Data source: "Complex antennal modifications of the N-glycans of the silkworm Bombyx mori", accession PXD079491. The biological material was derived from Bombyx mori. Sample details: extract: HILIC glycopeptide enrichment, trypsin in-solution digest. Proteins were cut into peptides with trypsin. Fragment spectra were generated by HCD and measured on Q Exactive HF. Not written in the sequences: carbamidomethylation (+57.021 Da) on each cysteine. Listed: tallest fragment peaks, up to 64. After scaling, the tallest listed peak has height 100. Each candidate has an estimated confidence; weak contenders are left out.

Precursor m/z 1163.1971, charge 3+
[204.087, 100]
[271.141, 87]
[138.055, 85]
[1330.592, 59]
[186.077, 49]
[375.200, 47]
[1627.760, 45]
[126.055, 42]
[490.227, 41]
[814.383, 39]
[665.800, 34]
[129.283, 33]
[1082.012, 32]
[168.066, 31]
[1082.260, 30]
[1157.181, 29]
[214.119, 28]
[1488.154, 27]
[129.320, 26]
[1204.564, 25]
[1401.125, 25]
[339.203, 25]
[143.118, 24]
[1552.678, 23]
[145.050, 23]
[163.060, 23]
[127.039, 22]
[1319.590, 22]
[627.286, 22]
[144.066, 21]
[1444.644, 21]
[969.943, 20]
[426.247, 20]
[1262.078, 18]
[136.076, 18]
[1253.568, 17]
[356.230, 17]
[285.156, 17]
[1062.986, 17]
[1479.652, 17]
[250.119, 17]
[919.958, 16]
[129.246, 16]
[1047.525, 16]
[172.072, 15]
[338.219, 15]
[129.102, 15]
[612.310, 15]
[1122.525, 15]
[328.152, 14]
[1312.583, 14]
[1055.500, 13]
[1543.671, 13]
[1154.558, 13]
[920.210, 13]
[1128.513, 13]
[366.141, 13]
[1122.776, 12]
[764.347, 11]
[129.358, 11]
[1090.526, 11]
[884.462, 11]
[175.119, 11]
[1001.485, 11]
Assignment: VNGIESSYDDNNAAVSSHPSIPSGSHTHHN(deam)GGNK
Match probability: 98%
Modifications: deamidation on N30
Chemical formula: C143H215N47O56
Share of listed intensity explained: 49%
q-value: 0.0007
Source protein: Wing disc-specific protein (CB10, Q8WPH2)
Residues: 245-278
Explained peaks:
129.102	y1-H2O
136.076	imm. Y
172.072	NG internal
214.119	b2
271.141	b3
285.156	NGI internal
375.200	y4
490.227	y5
627.286	y6
665.800	y13++
764.347	y7
814.383	y16++
969.943	y19++
1082.012	y22-NH3++
1090.526	y22++
1157.181	precursor-H2O+++
1204.564	y24++
1253.568	y25-NH3++
1262.078	y25++
1312.583	y13-H2O
1319.590	y26++
1330.592	y13
1401.125	y27++
1444.644	y28++
1479.652	y29-NH3++
1488.154	y29++
1543.671	y30-H2O++
1552.678	y30++
1627.760	y16